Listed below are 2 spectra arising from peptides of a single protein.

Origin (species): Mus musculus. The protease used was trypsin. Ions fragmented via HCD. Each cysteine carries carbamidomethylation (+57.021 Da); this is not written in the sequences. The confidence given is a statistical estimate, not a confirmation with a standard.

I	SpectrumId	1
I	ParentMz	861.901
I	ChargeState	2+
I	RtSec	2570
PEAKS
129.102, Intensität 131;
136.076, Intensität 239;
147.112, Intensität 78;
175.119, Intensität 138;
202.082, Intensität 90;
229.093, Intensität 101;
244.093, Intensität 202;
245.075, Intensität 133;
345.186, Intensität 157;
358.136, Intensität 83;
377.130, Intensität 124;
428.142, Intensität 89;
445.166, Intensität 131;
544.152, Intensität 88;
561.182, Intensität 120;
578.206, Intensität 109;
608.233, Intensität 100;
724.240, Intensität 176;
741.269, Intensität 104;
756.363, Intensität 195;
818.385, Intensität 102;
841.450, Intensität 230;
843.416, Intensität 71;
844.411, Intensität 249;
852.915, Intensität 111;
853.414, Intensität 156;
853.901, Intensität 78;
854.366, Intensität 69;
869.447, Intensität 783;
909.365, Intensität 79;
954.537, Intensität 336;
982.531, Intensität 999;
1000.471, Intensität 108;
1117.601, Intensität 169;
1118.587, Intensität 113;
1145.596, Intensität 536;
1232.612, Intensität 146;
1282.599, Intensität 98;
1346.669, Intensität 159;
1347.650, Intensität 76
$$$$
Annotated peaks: {"377.130": "y3 +NED", "578.206": "y5 +SN", "741.269": "y6 +Y", "345.186": "b3 +TSR", "756.363": "b7", "869.447": "b8 +I", "982.531": "b9 +I", "1145.596": "b10 +Y", "1346.669": "b12 +SN", "245.075": "y2-18", "561.182": "y5-17", "724.240": "y6-17", "841.450": "a8", "954.537": "a9", "1117.601": "a10", "202.082": "internal SN", "229.093": "internal NN", "244.093": "internal EN", "358.136": "internal NNE", "445.166": "internal SNNE", "136.076": "Y immonium"}
Plausible peptides:
1) TSRPENAIIYSNNED - very high, 99%

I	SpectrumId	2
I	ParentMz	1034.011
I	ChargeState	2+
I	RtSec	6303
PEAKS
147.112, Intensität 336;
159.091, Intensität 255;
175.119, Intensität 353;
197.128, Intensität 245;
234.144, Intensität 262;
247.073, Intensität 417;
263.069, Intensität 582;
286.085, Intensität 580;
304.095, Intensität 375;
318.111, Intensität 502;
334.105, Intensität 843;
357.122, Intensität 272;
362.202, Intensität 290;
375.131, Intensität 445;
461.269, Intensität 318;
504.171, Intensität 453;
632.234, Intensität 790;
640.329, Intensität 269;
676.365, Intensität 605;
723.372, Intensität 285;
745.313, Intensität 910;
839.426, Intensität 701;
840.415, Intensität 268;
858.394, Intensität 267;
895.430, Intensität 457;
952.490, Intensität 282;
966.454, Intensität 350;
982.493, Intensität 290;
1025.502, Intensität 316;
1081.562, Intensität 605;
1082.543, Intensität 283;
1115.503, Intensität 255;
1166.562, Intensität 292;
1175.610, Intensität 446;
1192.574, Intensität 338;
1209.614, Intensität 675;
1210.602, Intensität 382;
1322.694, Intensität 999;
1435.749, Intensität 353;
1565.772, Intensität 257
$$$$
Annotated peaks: {"147.112": "y1 +K", "234.144": "y2 +S", "362.202": "y3 +Q", "461.269": "y4 +V", "676.365": "y6 +SQ", "839.426": "y7 +Y", "1081.562": "y9 +EI", "1209.614": "y10 +Q", "1322.694": "y11 +I", "304.095": "b2 +(ac)-NM(ox)", "375.131": "b3 +A", "504.171": "b4 +E", "632.234": "b5 +Q", "745.313": "b6 +I", "858.394": "b7 +I", "1115.503": "b9 +QE", "1192.574": "y10-17", "286.085": "b2-18", "357.122": "b3-18", "1025.502": "precursor-17^2"}
Plausible peptides:
1) (ac)-NM(ox)AEQIIQEIYSQVQSK - high, 90%

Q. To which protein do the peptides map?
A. Transketolase (Tkt, P40142).

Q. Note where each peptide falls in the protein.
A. NMAEQIIQEIYSQVQSK (265-281), TSRPENAIIYSNNED (472-486).

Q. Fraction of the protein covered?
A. Sequence coverage: 32/623 residues, 5%.